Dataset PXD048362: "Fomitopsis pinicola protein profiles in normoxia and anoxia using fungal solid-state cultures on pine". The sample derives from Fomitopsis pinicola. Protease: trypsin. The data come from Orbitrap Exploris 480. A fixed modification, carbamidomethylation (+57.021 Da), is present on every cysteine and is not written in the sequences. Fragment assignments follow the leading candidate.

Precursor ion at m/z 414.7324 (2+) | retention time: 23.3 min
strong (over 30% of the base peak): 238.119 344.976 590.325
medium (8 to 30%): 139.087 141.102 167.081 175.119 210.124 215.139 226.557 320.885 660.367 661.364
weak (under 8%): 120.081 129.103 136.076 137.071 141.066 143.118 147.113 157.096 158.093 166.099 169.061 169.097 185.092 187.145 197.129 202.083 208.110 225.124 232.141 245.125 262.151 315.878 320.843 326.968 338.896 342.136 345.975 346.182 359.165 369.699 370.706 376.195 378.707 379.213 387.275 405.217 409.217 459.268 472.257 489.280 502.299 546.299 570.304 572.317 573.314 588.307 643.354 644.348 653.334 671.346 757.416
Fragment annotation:
y1	175.119
y3	387.275
y4	502.299
y6	660.367
y7	757.416
y7²⁺	379.213
b2	169.097
y1-NH3	158.093
b3-H2O	238.119
a2	141.102
Best match: APSADVLR (confidence 95%)
Mods: none
Error: +0.2 ppm
Intensity explained: 30%
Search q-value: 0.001
Neutral mass: 827.450 Da
Residues whose order the peaks leave open: S3-A4, V6-L7